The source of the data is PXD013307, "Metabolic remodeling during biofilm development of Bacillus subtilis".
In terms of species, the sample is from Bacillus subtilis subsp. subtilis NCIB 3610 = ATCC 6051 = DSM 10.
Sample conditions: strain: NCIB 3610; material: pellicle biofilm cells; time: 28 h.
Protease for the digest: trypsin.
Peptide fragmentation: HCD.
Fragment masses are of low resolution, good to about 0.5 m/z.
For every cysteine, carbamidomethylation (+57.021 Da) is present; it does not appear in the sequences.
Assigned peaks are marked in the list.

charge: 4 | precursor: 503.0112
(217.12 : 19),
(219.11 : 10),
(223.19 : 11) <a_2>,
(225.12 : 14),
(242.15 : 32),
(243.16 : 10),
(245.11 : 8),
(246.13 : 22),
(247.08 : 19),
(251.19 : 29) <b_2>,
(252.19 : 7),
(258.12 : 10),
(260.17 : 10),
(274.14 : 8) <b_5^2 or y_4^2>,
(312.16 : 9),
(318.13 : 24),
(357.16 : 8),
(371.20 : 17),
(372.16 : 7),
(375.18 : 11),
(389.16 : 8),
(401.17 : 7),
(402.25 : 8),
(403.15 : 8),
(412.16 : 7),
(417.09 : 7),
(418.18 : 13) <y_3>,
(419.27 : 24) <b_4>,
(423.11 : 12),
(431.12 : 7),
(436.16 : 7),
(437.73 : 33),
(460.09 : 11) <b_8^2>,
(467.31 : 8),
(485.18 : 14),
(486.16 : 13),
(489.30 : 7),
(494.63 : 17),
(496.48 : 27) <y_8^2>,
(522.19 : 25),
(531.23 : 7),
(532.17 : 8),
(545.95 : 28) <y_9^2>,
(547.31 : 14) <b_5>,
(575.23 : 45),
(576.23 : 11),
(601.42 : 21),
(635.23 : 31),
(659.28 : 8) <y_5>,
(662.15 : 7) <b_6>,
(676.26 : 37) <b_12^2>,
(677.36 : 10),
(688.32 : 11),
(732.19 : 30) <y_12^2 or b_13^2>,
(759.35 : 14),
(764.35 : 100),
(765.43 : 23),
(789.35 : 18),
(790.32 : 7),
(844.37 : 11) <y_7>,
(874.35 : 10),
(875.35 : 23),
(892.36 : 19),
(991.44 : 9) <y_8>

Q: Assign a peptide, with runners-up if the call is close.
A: HLPAQDEQVFNAIKNER
ID confidence: confident
Next best: n/a

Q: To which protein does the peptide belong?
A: Serine hydroxymethyltransferase (glyA, P39148), residues 3 to 19.

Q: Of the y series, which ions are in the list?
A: y3, y5, y7, y8 and y9.

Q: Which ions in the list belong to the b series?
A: b2, b4, b5, b6, b8 and b12.